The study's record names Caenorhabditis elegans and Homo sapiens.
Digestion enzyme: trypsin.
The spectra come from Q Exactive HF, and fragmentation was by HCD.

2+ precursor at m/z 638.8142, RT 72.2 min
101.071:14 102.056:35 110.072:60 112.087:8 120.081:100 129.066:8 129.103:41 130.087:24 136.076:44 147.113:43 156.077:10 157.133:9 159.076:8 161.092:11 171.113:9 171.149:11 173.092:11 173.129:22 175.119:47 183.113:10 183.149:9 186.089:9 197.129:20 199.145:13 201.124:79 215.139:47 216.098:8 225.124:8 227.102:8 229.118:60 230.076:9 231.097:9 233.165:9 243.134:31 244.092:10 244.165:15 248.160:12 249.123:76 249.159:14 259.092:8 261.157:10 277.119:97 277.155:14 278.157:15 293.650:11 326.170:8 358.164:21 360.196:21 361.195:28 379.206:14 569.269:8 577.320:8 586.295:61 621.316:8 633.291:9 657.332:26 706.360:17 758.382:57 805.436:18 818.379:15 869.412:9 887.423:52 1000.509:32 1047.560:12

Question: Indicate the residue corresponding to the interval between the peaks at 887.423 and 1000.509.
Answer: The spacing of 113.086 matches leucine or isoleucine (L/I), whose residue mass is 113.084.

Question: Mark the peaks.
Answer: {"175.119": "y1", "360.196": "y3", "586.295": "y5", "293.650": "y5^2", "657.332": "y6", "758.382": "y7", "887.423": "y8", "1000.509": "y9", "277.119": "b2", "569.269": "y5-NH3", "869.412": "y8-H2O", "249.123": "a2", "102.056": "Imm-E", "112.087": "Imm-R-NH3", "120.081": "Imm-F"}

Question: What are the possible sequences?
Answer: FEIETAPENAR
Confidence in the match: very high

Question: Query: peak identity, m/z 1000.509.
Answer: m/z 1000.509 represents y9, namely the last 9 residues (IETAPENAR), charge 1+.

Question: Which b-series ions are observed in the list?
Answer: b2.

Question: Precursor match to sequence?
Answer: The computed m/z is 638.8120; the error is therefore +3.4 ppm.

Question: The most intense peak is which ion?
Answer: For m/z 120.081, the assignment is Imm-F: the immonium ion of phenylalanine.